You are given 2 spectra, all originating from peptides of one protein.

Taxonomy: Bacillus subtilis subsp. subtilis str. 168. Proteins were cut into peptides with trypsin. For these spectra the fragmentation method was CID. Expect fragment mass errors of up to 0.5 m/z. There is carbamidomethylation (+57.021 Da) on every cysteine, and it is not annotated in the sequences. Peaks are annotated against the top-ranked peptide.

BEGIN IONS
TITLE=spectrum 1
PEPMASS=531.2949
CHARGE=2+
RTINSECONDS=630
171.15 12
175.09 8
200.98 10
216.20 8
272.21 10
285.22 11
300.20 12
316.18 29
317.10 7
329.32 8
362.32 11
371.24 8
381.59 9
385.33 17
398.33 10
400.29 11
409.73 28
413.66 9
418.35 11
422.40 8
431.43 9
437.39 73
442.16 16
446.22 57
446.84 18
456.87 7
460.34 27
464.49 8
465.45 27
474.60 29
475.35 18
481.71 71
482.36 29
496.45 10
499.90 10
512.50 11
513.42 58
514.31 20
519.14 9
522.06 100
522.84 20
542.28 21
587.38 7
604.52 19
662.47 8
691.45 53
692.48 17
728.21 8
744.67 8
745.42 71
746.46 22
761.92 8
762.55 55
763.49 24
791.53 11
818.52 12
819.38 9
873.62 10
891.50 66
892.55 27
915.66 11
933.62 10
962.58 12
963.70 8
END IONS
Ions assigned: 171.15: b2 | 272.21: a3 | 300.20: b3 | 362.32: y3 | 371.24: b4 | 437.39: y8-H2O^2 | 446.22: y8^2 | 475.35: y4 | 481.71: y9^2 | 522.06: precursor-H2O^2 | 604.52: y5 | 691.45: y6 | 692.48: y6 isotope | 745.42: y7-NH3 | 746.46: y7-NH3 isotope | 762.55: y7 | 763.49: y7 isotope | 891.50: y8 | 892.55: y8 isotope | 915.66: b9 | 962.58: y9 | 963.70: y9 isotope
First choice: VAEASELSKK [secure]

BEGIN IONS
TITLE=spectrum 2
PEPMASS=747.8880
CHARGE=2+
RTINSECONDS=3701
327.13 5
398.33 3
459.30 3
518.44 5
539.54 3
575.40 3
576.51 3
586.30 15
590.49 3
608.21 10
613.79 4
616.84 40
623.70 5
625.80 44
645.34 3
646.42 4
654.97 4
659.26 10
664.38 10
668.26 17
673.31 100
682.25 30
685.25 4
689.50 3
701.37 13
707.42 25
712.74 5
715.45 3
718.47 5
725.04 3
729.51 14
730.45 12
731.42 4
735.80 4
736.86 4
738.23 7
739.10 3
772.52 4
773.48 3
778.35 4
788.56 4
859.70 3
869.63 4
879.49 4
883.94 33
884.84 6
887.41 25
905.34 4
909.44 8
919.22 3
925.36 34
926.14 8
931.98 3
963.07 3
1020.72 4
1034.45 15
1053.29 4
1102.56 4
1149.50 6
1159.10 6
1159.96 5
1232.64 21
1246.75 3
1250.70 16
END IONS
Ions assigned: 398.33: b4-H2O | 459.30: a5 | 586.30: b6 | 608.21: y5 | 616.84: b12-H2O^2 | 625.80: b12^2 | 654.97: y12^2 | 673.31: a7 or b13-H2O^2 | 682.25: b13^2 | 701.37: b7 | 707.42: y6 | 887.41: b9 | 909.44: y8 | 1034.45: b10 | 1149.50: b11 | 1232.64: b12-H2O | 1250.70: b12
First choice: DATKAVDSVFDTIL [secure]

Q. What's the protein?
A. DNA-binding protein HU 1 (hbs, P08821).

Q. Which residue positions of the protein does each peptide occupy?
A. VAEASELSKK (10-19), DATKAVDSVFDTIL (20-33).

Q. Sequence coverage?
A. 26% of the protein: 24 of 92 residues.